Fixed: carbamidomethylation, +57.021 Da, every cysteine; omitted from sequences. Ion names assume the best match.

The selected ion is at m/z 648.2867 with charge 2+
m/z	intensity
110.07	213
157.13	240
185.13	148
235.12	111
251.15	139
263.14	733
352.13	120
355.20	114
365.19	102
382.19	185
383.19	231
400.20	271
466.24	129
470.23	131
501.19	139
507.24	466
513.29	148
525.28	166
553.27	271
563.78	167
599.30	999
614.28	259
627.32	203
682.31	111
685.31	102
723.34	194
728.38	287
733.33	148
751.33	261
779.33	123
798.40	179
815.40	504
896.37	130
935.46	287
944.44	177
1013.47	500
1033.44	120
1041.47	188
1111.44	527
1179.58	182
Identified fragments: 263.14 is y2 +PF, 400.20 is y3 +H, 513.29 is y4 +L, 627.32 is y5 +N, 728.38 is y6 +T, 815.40 is y7 +S, 944.44 is y8 +E, 1111.44 is y9 +S[+79.9663], 185.13 is b2 +AL, 352.13 is b3 +S[+79.9663], 896.37 is b8, 1033.44 is b9 +H, 382.19 is y3-H2O, 1013.47 is y9-H3PO4, 507.24 is y9-H3PO4 2+, 563.78 is y10-H3PO4 2+, 383.19 is b4-H3PO4, 470.23 is b5-H3PO4, 685.31 is b7-H3PO4, 798.40 is b8-H3PO4, 935.46 is b9-H3PO4, 157.13 is a2, 599.30 is p-H3PO4 2+, 235.12 is int(HP), 251.15 is int(LH), 466.24 is int(TNLH), 110.07 is imm. H
Putative IDs: {"ALS[+79.9663]ESTNLHPF": "99%"}
Chemical formula: C54H83N14O21P | Calculated mass: 1294.5595 Da | Precursor error: -0.5 ppm | Share of listed intensity explained: 77% | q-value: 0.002 | Observed mass: 1294.559 Da | Residues whose order the peaks leave open: A1-L2, P10-F11

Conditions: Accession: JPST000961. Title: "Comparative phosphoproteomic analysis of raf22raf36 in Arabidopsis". The sample is from Arabidopsis thaliana. Digestion: trypsin. The spectra were recorded on TripleTOF 5600.